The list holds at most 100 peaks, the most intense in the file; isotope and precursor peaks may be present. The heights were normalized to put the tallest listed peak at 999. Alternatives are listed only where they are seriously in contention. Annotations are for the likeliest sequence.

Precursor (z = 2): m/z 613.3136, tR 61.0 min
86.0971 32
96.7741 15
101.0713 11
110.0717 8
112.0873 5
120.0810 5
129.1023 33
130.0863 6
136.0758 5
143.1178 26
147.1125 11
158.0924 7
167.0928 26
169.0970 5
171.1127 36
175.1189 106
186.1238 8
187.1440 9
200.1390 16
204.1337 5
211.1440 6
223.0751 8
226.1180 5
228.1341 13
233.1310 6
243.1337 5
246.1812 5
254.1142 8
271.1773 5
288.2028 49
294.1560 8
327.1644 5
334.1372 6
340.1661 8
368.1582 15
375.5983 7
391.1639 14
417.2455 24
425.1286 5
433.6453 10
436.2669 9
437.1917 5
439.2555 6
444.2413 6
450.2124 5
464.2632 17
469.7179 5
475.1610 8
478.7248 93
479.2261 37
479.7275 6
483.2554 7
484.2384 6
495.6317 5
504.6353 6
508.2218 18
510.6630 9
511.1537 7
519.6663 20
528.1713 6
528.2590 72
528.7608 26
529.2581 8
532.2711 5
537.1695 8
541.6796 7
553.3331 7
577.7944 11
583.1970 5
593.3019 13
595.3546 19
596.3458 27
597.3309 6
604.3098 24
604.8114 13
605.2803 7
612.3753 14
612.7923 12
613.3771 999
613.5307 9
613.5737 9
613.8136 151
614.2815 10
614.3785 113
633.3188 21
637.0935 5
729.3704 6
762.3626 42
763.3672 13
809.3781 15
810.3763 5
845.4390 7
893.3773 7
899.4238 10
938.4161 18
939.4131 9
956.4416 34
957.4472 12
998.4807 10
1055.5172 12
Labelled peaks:
* 175.1189 = y1 +R
* 288.2028 = y2 +L
* 417.2455 = y3 +E
* 532.2711 = y4 +D
* 633.3188 = y5 +T
* 762.3626 = y6 +E
* 956.4416 = y7 +H[Carbamidomethyl]
* 478.7248 = y7^2
* 1055.5172 = y8 +V
* 528.2590 = y8^2
* 577.7944 = y9^2 +V
* 171.1127 = b2 +AV
* 464.2632 = b4 +VH[Carbamidomethyl]
* 593.3019 = b5 +E
* 809.3781 = b7 +TD
* 938.4161 = b8 +E
* 469.7179 = b8^2
* 158.0924 = y1-NH3
* 271.1773 = y2-NH3
* 143.1178 = a2
* 436.2669 = a4
* 604.3098 = prec-H2O^2
* 243.1337 = int. EL
* 294.1560 = int. VH[Carbamidomethyl]
* 86.0971 = imm. L/I
* 110.0717 = imm. H
* 112.0873 = imm. R-NH3
* 479.2261 = y7^2 M+1
* 479.7275 = y7^2 M+2
* 528.7608 = y8^2 M+1
* 529.2581 = y8^2 M+2
* 604.8114 = prec-H2O^2 M+1
* 763.3672 = y6 M+1
* 810.3763 = b7 M+1
* 939.4131 = b8 M+1
* 957.4472 = y7 M+1
Likeliest peptide: AVVH[Carbamidomethyl]ETDELR (0.75)

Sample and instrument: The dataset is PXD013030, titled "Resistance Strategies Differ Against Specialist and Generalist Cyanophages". Sample conditions: organism: Synechococcus; treatment: cyanophage infection. For digestion, trypsin was used. Fragmentation was carried out by HCD, with Q Exactive as the instrument.